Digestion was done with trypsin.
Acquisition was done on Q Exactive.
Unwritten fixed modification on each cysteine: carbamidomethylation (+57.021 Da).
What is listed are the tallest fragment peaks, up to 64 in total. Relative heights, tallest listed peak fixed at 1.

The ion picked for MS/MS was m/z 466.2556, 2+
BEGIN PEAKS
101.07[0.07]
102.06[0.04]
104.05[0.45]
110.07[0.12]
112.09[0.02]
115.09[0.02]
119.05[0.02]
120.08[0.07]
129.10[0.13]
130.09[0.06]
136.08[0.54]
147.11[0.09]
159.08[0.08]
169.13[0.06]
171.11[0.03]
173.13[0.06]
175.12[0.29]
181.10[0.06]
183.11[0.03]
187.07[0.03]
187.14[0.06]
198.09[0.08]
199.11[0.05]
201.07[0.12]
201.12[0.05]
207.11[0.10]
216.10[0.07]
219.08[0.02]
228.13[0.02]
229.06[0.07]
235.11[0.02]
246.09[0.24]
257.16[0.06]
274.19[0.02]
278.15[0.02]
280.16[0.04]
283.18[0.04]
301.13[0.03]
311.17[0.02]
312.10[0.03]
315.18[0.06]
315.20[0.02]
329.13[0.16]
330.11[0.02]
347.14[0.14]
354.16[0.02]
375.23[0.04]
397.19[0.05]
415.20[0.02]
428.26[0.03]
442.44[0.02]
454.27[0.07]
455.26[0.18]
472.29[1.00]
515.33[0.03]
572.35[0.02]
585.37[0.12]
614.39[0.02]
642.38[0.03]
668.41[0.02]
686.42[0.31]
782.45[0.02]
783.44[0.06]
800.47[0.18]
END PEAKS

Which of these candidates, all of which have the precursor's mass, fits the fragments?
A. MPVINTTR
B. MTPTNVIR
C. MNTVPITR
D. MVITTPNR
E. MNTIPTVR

E fits best. Ion types: b and y; matched: 2 for A, 2 for B, 6 for C, 2 for D and 9 for E.

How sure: very strong, 99%
Assigned peaks: 104.05: imm(M); 112.09: imm(R-17); 171.11: int. PT-28; 173.13: int. TV-28; 175.12: y1; 181.10: int. PT-18; 183.11: int. TV-18; 198.09: int. NT-18; 199.11: int. PT; 201.12: int. TV; 216.10: int. NT; 228.13: y4-17(2+); 229.06: b2-17; 246.09: b2; 257.16: y2-17; 274.19: y2; 329.13: b3-18; 330.11: b3-17; 347.14: b3; 375.23: y3; 454.27: y4-18; 455.26: y4-17; 472.29: y4; 585.37: y5; 668.41: y6-18; 686.42: y6; 782.45: y7-18; 783.44: y7-17; 800.47: y7